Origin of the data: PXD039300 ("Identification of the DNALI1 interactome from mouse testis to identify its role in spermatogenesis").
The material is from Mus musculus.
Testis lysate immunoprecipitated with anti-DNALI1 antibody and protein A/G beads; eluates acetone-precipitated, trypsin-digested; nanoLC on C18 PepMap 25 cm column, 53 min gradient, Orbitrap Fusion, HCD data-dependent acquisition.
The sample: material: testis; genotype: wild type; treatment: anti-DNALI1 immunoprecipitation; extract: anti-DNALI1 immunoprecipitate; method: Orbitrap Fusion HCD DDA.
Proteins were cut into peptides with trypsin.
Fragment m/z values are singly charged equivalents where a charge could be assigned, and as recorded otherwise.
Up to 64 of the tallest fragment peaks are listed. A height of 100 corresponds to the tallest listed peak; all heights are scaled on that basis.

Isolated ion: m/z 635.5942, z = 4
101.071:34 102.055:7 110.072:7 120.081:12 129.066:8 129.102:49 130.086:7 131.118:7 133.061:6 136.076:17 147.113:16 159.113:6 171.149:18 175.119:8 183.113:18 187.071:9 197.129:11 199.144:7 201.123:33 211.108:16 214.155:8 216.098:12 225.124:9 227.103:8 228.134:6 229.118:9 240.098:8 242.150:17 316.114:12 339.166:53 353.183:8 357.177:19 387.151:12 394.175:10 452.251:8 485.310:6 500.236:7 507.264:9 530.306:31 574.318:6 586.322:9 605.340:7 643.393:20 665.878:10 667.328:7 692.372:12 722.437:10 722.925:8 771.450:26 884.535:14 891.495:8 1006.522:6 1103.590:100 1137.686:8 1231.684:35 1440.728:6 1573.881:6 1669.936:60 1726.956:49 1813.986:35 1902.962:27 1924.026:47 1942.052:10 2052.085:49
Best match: EVQLQQSGPELVKPGASVK(+57.02)ISC(+57.02)K (0.45); alternatively EVQLQQSGPELVKPGASVK(+57.02)LSC(+57.02)K (0.45)
Neutral mass: 2538.348 Da
Fragment matches for the leading candidate: y(1)+ 147.113, y(3)+ 394.175, y(4)+ 507.264, y(5)+ 692.372, y(9)+ 1006.522, y(10)+ 1103.590, y(11)+ 1231.684, y(12)++ 665.878, y(15)+ 1669.936, y(16)+ 1726.956, y(17)+ 1813.986, y(17)+++ 605.340, y(18)+ 1942.052, b(2)+ 229.118, b(3)+ 357.177, y(1)-H2O+ 129.102, y(1)-NH3+ 130.086, y(18)-H2O+ 1924.026, y(19)-H2O+ 2052.085, b(2)-H2O+ 211.108, b(3)-H2O+ 339.166, b(4)-H2O+ 452.251, a(1)+ 102.055, a(2)+ 201.123, internal-GA 129.066, internal-QL-CO 214.155, internal-QS 216.098, internal-PE 227.103, internal-VQ 228.134, internal-QL 242.150, internal-SVK(+57.02)I 485.310, immonium Q 101.071